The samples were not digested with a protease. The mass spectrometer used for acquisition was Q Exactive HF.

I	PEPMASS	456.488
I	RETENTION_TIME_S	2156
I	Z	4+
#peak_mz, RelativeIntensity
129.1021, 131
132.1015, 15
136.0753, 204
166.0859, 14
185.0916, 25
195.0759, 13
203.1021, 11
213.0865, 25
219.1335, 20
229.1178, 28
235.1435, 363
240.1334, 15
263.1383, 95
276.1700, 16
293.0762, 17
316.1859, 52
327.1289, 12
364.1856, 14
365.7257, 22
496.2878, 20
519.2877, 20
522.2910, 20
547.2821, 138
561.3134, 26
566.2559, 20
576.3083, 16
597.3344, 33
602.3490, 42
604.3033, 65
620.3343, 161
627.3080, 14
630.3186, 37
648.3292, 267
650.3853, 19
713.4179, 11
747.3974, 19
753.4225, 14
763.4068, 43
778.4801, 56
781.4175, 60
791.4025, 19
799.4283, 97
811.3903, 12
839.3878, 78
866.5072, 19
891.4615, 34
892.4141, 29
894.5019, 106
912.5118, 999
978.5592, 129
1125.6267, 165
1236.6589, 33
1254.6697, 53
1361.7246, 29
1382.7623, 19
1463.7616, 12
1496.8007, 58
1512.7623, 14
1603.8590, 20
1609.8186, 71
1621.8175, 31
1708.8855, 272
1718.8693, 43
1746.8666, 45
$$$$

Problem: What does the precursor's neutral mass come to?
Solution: With 1.00728 as the proton mass, (m/z − 1.00728) × 4 = 1821.923 Da.

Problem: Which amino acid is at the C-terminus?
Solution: Valine, V.

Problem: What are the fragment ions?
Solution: y4 522.2910, y5 +K 650.3853, y6 +K 778.4801, y8 +AE 978.5592, y9 +F 1125.6267, y10 +E 1254.6697, y11 +K 1382.7623, y12 +N 1496.8007, y14 +PD 1708.8855, b3 +NPD 327.1289, y2-H2O 229.1178, y10-H2O 1236.6589, b2-NH3 195.0759

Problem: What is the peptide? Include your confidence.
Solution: NPDNKEFAEKKFKEV
Posterior probability: 99%

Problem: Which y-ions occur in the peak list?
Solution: y4, y5, y6, y8, y9, y10, y11, y12 and y14.

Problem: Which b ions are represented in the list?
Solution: b3.

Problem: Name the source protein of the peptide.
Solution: DnaJ homolog subfamily B member 2 (DNAJB2, P25686, Homo sapiens), residues 35 to 49.